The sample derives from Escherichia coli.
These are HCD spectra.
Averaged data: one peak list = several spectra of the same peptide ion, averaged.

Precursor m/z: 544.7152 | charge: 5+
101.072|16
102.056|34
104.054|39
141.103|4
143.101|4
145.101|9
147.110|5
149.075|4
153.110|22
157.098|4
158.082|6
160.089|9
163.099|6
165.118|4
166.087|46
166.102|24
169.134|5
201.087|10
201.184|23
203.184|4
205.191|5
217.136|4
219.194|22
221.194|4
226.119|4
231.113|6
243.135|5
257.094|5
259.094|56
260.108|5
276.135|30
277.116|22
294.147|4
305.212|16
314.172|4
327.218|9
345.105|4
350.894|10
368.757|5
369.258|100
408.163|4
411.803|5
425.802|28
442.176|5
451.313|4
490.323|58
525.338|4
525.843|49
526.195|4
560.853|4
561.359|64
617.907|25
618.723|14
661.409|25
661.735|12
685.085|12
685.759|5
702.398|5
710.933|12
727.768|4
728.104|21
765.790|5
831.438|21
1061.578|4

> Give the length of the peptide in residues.
Length: 16 residues.

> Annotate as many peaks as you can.
166.087 (y1 +F), 294.147 (y2 +Q), 369.258 (b1++ +[iTRAQ8plex]-K[iTRAQ8plex]), 425.802 (b2++ +I), 490.323 (b3++ +E), 525.843 (b4++ +A), 561.359 (b5++ +A), 617.907 (b6++ +L), 710.933 (b8++ +AD), 661.409 (b10+++ +K[iTRAQ8plex]E), 685.085 (b11+++ +A), 728.104 (b12+++ +E), 765.790 (b13+++ +L), 276.135 (y2-H2O), 277.116 (y2-NH3), 408.163 (y3-NH3), 201.087 (int(EA)), 243.135 (int(IE)), 260.108 (int(MQ)), 314.172 (int(IEA)), 101.072 (imm Q), 102.056 (imm E), 104.054 (imm M), 305.212 (whole tag), 661.735 (b10+++ iso1)

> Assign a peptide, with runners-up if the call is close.
[iTRAQ8plex]-K[iTRAQ8plex]IEAALADK[iTRAQ8plex]EAELMQF (prob. 99%)